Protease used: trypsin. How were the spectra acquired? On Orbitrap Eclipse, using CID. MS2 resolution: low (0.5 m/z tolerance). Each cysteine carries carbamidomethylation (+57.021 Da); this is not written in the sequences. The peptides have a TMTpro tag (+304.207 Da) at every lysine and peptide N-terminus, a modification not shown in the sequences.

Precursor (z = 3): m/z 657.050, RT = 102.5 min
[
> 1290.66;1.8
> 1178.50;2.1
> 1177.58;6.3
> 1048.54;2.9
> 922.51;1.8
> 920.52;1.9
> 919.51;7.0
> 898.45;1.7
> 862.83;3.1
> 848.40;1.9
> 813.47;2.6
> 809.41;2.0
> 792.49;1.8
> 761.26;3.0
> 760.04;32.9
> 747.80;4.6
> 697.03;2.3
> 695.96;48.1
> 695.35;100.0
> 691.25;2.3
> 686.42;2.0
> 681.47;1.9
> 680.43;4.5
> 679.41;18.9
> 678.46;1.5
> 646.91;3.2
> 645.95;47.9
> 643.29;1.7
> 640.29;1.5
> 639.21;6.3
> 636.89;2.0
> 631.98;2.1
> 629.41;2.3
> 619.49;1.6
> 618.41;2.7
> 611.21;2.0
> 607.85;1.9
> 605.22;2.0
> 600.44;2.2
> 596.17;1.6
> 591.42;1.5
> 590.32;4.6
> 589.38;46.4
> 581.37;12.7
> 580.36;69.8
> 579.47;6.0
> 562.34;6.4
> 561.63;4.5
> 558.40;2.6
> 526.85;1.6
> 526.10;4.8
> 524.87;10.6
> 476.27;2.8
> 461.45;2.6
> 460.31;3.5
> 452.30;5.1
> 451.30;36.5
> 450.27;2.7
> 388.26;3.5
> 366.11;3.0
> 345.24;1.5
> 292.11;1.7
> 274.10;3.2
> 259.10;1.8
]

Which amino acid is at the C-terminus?
The residue is lysine (K).

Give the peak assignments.
y1 +K 451.30, y2 +E 580.36, y3 +V 679.41, b3 +SLL 618.41, b6 +SDV 919.51, b6++ 460.31, b7 +E 1048.54, b7++ 524.87, b8 +E 1177.58, b8++ 589.38, b9 +L 1290.66, b9++ 645.95, b10++ +V 695.35, b11++ +E 760.04, y2-H2O 562.34, b3-H2O 600.44, y1 isotope 452.30, y2 isotope 581.37, y3 isotope 680.43, b6 isotope 920.52, b8 isotope 1178.50

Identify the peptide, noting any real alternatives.
1) SLLSDVEELVEK (very high, 99%)